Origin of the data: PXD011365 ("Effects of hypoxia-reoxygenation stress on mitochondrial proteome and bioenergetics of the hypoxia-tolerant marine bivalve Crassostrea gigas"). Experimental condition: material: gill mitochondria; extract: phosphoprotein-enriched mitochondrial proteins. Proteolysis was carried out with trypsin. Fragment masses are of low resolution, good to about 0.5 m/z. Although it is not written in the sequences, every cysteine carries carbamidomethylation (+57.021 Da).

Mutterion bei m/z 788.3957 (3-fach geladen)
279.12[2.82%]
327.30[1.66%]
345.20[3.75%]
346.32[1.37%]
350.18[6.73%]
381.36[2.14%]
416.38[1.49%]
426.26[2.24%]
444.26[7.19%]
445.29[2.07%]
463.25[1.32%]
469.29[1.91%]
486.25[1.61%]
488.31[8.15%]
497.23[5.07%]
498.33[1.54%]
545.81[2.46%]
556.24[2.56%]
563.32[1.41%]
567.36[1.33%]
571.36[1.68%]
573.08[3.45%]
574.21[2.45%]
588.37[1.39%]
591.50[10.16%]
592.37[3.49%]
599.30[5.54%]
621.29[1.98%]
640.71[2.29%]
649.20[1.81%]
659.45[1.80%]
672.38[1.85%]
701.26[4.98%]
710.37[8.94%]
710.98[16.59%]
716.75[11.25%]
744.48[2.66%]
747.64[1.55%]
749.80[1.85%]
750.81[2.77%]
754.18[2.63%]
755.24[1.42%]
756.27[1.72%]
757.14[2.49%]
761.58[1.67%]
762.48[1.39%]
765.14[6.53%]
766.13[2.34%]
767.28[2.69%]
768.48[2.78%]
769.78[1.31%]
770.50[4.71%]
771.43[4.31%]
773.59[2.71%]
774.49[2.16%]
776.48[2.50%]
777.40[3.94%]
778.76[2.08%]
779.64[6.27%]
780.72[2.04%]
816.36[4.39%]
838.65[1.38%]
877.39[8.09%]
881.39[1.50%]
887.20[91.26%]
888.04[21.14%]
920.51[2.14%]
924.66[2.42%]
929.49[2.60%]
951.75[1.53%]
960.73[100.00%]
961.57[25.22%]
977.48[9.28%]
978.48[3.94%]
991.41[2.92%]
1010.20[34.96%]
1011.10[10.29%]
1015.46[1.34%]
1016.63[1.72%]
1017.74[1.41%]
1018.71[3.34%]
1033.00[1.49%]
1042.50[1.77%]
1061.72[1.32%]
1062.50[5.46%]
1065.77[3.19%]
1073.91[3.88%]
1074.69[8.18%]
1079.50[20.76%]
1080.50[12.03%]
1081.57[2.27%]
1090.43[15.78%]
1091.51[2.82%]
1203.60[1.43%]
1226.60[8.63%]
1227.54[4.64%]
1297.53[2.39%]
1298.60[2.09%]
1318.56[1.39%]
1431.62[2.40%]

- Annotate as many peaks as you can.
  1090.43,y9
1431.62,y12
765.14,y13 2+
887.20,y15 2+
960.73,y16 2+
1010.20,y17 2+
345.20,b3
444.26,b4
591.50,b5
426.26,b4-H2O
716.75,y12 2+ or y18 3+
445.29,b4 isotope
592.37,b5 isotope
1091.51,y9 isotope

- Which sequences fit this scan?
  TDQVFPFPEVLNDEQKDTLK, probability 0.99